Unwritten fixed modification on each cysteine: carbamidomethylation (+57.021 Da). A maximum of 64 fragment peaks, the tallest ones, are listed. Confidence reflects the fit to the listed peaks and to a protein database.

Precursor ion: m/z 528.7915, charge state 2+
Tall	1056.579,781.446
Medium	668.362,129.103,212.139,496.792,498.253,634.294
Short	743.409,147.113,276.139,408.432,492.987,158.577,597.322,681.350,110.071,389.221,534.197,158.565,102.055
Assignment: M(+15.99)KLAVYSTK
Match confidence: 99%
Modifications: oxidation on M1; Elemental formula: C47H81N11O14S; Precursor error: -0.1 ppm; Share of listed intensity explained: 88%; Bonds covered: 5 of 8; Protein's organism: Escherichia coli; Observed mass: 1055.568 Da; Residues whose order the peaks leave open: M1-K2, Y6-T8
Annotation: 147.113 (y1); 498.253 (y4); 597.322 (y5); 668.362 (y6); 781.446 (y7); 276.139 (b2); 389.221 (b3); 129.103 (y1-H2O); 212.139 (b2-CH4SO); 496.792 (precursor-CH4SO²⁺); 1056.579 (precursor)

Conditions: Taxon: Escherichia coli. Recorded for this sample: strain: chi1488 (minicell-producing); material: minicells (cell poles); extract: anti-GFP pull-down of MS2-GFP-bound RNA, on-bead tryptic digest. Protease for the digest: trypsin. Spectra were acquired on Q Exactive Plus. Processing: isotope clusters collapsed and converted to charge 1; other peaks left as measured.